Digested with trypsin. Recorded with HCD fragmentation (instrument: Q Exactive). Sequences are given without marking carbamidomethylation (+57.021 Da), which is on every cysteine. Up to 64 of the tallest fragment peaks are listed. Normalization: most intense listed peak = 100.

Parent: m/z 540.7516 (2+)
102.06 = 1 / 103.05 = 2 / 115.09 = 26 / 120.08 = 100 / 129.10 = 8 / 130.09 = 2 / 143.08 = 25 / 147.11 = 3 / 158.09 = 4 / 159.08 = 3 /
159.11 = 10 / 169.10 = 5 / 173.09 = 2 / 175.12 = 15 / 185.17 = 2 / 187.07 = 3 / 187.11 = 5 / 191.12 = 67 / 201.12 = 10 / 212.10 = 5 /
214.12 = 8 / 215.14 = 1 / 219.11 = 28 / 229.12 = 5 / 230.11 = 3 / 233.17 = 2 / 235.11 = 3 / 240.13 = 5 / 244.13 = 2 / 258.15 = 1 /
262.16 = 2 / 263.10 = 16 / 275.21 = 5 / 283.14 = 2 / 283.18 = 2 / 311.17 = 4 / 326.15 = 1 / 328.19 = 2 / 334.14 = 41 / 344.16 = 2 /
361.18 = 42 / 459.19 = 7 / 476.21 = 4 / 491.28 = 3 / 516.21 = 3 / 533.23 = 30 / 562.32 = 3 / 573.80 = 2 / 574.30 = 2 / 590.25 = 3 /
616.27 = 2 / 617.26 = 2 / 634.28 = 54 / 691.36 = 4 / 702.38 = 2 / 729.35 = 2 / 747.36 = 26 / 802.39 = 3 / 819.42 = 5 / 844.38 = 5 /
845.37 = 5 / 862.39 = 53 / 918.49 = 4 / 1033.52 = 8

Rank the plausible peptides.
AFDLTGDGER
How sure: 99%

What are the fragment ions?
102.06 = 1 [imm. E] / 103.05 = 2 [?] / 115.09 = 26 [?] / 120.08 = 100 [imm. F] / 129.10 = 8 [?] / 130.09 = 2 [?] / 143.08 = 25 [?] / 147.11 = 3 [?] / 158.09 = 4 [y1-NH3] / 159.08 = 3 [int. TG] /
159.11 = 10 [?] / 169.10 = 5 [?] / 173.09 = 2 [?] / 175.12 = 15 [y1] / 185.17 = 2 [?] / 187.07 = 3 [int. GE] / 187.11 = 5 [?] / 191.12 = 67 [a2] / 201.12 = 10 [int. DL-CO] / 212.10 = 5 [?] /
214.12 = 8 [?] / 215.14 = 1 [int. LT] / 219.11 = 28 [b2] / 229.12 = 5 [int. DL] / 230.11 = 3 [?] / 233.17 = 2 [?] / 235.11 = 3 [int. FD-CO] / 240.13 = 5 [?] / 244.13 = 2 [?] / 258.15 = 1 [?] /
262.16 = 2 [?] / 263.10 = 16 [int. FD] / 275.21 = 5 [?] / 283.14 = 2 [?] / 283.18 = 2 [?] / 311.17 = 4 [?] / 326.15 = 1 [?] / 328.19 = 2 [?] / 334.14 = 41 [b3] / 344.16 = 2 [y3-NH3] /
361.18 = 42 [y3] / 459.19 = 7 [y4-NH3] / 476.21 = 4 [y4] / 491.28 = 3 [?] / 516.21 = 3 [y5-NH3] / 533.23 = 30 [y5] / 562.32 = 3 [?] / 573.80 = 2 [?] / 574.30 = 2 [?] / 590.25 = 3 [?] /
616.27 = 2 [y6-H2O] / 617.26 = 2 [y6-NH3] / 634.28 = 54 [y6] / 691.36 = 4 [?] / 702.38 = 2 [?] / 729.35 = 2 [y7-H2O] / 747.36 = 26 [y7] / 802.39 = 3 [?] / 819.42 = 5 [?] / 844.38 = 5 [y8-H2O] /
845.37 = 5 [?] / 862.39 = 53 [y8] / 918.49 = 4 [?] / 1033.52 = 8 [?]
Probably co-isolated: AAAASVLDVQEATDKK (3+), giving b2 143.08, y1 147.11, b3 214.12, y2 275.21, y4 491.28, y5 562.32, y6 691.36, y7 819.42, y8 918.49, y9 1033.52